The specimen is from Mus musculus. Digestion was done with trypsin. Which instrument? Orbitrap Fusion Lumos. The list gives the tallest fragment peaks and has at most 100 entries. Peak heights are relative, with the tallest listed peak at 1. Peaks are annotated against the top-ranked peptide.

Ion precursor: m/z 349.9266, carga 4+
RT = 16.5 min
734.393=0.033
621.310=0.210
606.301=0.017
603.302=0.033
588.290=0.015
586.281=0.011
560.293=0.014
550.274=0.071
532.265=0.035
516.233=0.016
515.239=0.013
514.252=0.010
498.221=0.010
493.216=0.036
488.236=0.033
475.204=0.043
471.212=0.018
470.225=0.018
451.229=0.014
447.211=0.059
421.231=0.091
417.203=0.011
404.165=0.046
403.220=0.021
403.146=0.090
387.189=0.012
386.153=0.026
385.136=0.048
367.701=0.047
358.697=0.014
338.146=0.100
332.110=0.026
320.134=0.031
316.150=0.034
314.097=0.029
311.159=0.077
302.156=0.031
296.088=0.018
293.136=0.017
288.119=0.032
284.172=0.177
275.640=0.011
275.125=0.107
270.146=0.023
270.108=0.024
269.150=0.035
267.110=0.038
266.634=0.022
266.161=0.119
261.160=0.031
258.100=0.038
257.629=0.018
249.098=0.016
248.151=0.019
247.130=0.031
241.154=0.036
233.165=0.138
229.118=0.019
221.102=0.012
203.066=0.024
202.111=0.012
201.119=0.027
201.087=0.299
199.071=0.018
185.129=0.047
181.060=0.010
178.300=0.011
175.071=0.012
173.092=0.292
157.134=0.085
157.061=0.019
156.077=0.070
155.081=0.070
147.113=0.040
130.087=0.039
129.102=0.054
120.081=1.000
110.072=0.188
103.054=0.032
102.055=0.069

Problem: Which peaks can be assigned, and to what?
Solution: 147.113 y1, 284.172 y2, 421.231 y3, 550.274 y4, 275.640 y4(2+), 621.310 y5, 311.159 y5(2+), 734.393 y6, 367.701 y6(2+), 201.087 b2, 288.119 b3, 403.146 b4, 516.233 b5, 129.102 y1-H2O, 130.087 y1-NH3, 266.161 y2-H2O, 403.220 y3-H2O, 532.265 y4-H2O, 266.634 y4-H2O(2+), 603.302 y5-H2O, 302.156 y5-H2O(2+), 358.697 y6-H2O(2+), 270.108 b3-H2O, 385.136 b4-H2O, 498.221 b5-H2O, 173.092 a2, 488.236 a5, 157.134 internal-LA-CO, 175.071 internal-SD-CO, 185.129 internal-LA, 203.066 internal-SD, 229.118 internal-DL, 233.165 internal-LF-CO, 247.130 internal-HH-CO, 249.098 internal-EH-H2O, 261.160 internal-LF, 267.110 internal-EH, 275.125 internal-HH, 314.097 internal-ESD-H2O, 316.150 internal-SDL, 320.134 internal-AEH-H2O, 332.110 internal-ESD, 338.146 internal-AEH, 404.165 internal-EHH, 451.229 internal-LAEH, 475.204 internal-AEHH, 102.055 immonium E, 110.072 immonium H, 120.081 immonium F

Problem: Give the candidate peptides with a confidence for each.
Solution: AESDLFLAEHHK - confident

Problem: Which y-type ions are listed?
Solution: y1, y2, y3, y4, y5 and y6.

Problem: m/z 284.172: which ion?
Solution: m/z 284.172 represents y2, namely the last 2 residues (HK), charge 1+.

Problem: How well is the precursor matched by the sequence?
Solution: Expected m/z 349.9268; deviation -0.7 ppm.